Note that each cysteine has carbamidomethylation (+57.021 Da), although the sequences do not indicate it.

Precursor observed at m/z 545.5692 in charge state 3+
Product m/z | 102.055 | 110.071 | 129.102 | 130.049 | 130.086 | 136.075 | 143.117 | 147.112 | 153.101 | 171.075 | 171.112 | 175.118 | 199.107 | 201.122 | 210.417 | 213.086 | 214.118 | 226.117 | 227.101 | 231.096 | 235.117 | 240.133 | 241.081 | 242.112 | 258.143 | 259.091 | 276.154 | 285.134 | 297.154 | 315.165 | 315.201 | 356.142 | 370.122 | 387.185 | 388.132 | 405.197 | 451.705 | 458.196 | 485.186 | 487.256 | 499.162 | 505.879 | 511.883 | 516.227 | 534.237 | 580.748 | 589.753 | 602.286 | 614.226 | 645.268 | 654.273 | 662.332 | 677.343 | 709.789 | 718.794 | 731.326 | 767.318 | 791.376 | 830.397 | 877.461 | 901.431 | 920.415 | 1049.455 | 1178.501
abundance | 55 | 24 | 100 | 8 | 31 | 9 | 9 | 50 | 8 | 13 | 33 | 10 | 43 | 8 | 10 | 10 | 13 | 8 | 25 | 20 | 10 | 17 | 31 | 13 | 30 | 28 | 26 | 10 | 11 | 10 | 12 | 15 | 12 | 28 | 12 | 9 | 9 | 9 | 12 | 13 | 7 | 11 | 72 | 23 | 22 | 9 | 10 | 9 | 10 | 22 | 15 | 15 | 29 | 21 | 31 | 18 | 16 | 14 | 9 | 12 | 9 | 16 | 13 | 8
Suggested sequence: TPEEEEEEKEEEK
Confidence: firm
Modifications: none; Formula: C66H103N15O33; Theoretical neutral mass: 1633.6843 Da; Mass error: +0.9 ppm; Share of listed intensity explained: 72%
Interpreted peaks: 102.055 imm(E); 129.102 y1-H2O; 130.086 y1-NH3; 147.112 y1; 171.112 a2; 199.107 b2; 227.101 int. PE; 231.096 int. EE-CO; 241.081 int. EE-H2O; 258.143 y2-H2O; 259.091 int. EE; 276.154 y2; 356.142 int. PEE; 370.122 int. EEE-H2O; 387.185 y3-H2O; 388.132 int. EEE; 405.197 y3; 451.705 y7-H2O++; 485.186 int. PEEE; 511.883 y12+++; 516.227 y4-H2O; 534.237 y4; 580.748 y9-H2O++; 589.753 y9++; 614.226 int. PEEEE; 645.268 y10-H2O++; 654.273 y10++; 662.332 y5; 709.789 y11-H2O++; 718.794 y11++; 767.318 y12++; 791.376 y6; 920.415 y7; 1049.455 y8; 1178.501 y9

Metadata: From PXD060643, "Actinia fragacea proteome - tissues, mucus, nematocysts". Biological source: Actinia fragacea. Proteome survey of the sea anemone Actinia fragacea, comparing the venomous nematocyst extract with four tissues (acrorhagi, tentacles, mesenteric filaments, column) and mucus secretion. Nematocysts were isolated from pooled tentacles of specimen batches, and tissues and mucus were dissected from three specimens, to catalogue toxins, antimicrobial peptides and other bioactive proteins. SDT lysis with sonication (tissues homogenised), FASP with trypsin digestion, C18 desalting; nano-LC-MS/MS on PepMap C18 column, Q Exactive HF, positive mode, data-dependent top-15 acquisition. Experimental condition: extract: SDT buffer protein extract, trypsin digest. Protease used: trypsin. The instrument used was Q Exactive HF.